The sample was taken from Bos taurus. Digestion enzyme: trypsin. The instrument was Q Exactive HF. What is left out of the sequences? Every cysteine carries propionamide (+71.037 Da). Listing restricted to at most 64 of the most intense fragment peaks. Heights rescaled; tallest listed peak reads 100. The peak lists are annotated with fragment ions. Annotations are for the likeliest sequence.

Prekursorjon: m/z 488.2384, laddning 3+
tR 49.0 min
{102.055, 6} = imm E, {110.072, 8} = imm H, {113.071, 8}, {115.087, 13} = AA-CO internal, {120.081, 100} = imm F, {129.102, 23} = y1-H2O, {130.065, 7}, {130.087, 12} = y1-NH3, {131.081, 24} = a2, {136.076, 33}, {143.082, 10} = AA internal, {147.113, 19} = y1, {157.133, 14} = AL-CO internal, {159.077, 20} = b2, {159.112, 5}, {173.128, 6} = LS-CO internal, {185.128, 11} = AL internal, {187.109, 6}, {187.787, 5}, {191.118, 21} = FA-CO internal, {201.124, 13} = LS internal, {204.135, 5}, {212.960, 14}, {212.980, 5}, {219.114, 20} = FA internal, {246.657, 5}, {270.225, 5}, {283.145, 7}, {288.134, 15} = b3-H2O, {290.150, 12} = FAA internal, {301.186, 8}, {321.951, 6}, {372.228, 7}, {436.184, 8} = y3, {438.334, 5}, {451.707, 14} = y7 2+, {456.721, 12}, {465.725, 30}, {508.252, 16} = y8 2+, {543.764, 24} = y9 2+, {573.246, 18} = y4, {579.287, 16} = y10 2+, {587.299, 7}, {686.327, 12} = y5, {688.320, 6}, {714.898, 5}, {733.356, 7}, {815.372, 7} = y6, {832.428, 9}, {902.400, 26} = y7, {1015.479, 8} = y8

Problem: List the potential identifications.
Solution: GTFAALSELHCDK, 0.99

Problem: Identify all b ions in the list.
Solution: b2.

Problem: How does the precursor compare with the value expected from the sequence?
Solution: The deviation from the calculated m/z of 488.2380 is +0.8 ppm.